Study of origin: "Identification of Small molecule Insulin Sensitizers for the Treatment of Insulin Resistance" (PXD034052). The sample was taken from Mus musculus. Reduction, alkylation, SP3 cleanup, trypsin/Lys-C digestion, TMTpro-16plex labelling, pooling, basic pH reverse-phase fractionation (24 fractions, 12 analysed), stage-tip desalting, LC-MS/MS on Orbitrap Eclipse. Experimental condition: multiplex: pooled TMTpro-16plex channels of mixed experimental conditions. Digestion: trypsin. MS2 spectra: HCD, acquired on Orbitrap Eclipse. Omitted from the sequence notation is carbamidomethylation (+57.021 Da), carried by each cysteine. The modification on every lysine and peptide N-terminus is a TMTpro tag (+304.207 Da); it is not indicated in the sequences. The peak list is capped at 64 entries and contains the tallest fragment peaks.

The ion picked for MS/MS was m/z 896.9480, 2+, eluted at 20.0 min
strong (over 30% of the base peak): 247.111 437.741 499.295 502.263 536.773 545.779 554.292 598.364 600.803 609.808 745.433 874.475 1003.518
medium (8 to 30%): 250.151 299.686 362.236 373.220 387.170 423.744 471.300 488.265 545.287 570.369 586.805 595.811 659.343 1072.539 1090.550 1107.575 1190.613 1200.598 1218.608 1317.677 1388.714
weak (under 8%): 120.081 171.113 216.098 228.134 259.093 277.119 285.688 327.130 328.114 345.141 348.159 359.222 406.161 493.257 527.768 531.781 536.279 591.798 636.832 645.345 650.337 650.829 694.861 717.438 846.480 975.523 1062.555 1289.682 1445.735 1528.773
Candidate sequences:
1. GHVFEESQVAGTPM (prob. 0.99)
Calculated mass: 1791.8786 Da; Cleavages seen: 12 of 13; Protein's organism: Mus musculus; Termini: one end was not made by the enzyme
Fragment ions: y2 at 247.11 | y3 at 348.16 | b1 at 362.24 | b2 at 499.30 | b3 at 598.36 | b4 at 745.43 | b5 at 874.48 | b6 at 1003.52 | b7 at 1090.55 | b7^2+ at 545.78 | b8 at 1218.61 | b8^2+ at 609.81 | b9 at 1317.68 | b9^2+ at 659.34 | b10 at 1388.71 | b10^2+ at 694.86 | b11 at 1445.74 | y4-H2O at 387.17 | b7-H2O at 1072.54 | b7-H2O^2+ at 536.77 | b8-H2O at 1200.60 | b8-H2O^2+ at 600.80 | b9-H2O^2+ at 650.34 | b9-NH3^2+ at 650.83 | b12-H2O at 1528.77 | a2 at 471.30 | a3 at 570.37 | a4 at 717.44 | a5 at 846.48 | a6 at 975.52 | a7 at 1062.56 | a8 at 1190.61 | a9 at 1289.68 | internal VA at 171.11 | internal SQ at 216.10 | internal QV at 228.13 | internal EE at 259.09 | internal FE at 277.12 | internal ESQ-H2O at 327.13 | internal ESQ at 345.14 | internal FEE at 406.16 | imm. F at 120.08